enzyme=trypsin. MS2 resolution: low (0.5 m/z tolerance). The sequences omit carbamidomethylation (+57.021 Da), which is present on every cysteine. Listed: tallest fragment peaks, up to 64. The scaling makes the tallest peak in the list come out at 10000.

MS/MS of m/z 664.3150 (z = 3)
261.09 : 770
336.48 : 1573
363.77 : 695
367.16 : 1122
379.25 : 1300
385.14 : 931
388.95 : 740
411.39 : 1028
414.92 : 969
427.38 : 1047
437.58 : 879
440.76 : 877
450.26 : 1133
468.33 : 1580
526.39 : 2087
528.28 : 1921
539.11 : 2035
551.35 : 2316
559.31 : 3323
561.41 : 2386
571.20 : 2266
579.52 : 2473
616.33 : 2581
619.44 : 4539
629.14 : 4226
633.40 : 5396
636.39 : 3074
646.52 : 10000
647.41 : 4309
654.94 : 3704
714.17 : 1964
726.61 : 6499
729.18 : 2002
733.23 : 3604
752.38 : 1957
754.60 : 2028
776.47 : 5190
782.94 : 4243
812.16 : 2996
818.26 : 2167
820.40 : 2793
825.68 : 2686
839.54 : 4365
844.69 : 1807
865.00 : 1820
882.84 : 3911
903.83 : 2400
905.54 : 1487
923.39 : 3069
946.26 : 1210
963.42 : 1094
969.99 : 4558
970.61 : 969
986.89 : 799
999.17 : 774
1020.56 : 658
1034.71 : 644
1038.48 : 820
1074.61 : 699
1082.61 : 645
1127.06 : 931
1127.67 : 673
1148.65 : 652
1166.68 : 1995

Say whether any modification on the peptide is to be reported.
Yes, specifically a heavy SILAC label on R17.

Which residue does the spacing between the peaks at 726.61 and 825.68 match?
The two peaks differ by 99.07; this matches valine (V), residue mass 99.07.

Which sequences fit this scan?
PTEDTTMFDQVAEVIER[+10.0083], probability 99%

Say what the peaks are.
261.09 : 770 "?"
336.48 : 1573 "?"
363.77 : 695 "y6++"
367.16 : 1122 "?"
379.25 : 1300 "?"
385.14 : 931 "?"
388.95 : 740 "b7++"
411.39 : 1028 "?"
414.92 : 969 "?"
427.38 : 1047 "y3"
437.58 : 879 "?"
440.76 : 877 "?"
450.26 : 1133 "?"
468.33 : 1580 "?"
526.39 : 2087 "y4 or b5-H2O"
528.28 : 1921 "?"
539.11 : 2035 "?"
551.35 : 2316 "?"
559.31 : 3323 "?"
561.41 : 2386 "?"
571.20 : 2266 "?"
579.52 : 2473 "?"
616.33 : 2581 "?"
619.44 : 4539 "?"
629.14 : 4226 "?"
633.40 : 5396 "b11++"
636.39 : 3074 "?"
646.52 : 10000 "?"
647.41 : 4309 "?"
654.94 : 3704 "?"
714.17 : 1964 "?"
726.61 : 6499 "y6"
729.18 : 2002 "?"
733.23 : 3604 "b13++"
752.38 : 1957 "?"
754.60 : 2028 "?"
776.47 : 5190 "b7"
782.94 : 4243 "b14++"
812.16 : 2996 "?"
818.26 : 2167 "?"
820.40 : 2793 "?"
825.68 : 2686 "y7"
839.54 : 4365 "b15++"
844.69 : 1807 "?"
865.00 : 1820 "?"
882.84 : 3911 "?"
903.83 : 2400 "?"
905.54 : 1487 "b8-H2O"
923.39 : 3069 "b8"
946.26 : 1210 "?"
963.42 : 1094 "?"
969.99 : 4558 "?"
970.61 : 969 "?"
986.89 : 799 "?"
999.17 : 774 "?"
1020.56 : 658 "b9-H2O"
1034.71 : 644 "?"
1038.48 : 820 "b9"
1074.61 : 699 "?"
1082.61 : 645 "?"
1127.06 : 931 "?"
1127.67 : 673 "?"
1148.65 : 652 "b10-H2O"
1166.68 : 1995 "b10"

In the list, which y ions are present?
y3, y6 and y7.

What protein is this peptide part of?
Uncharacterized protein (NWMN_0807, A0A0H3K7R0), residues 2 to 18.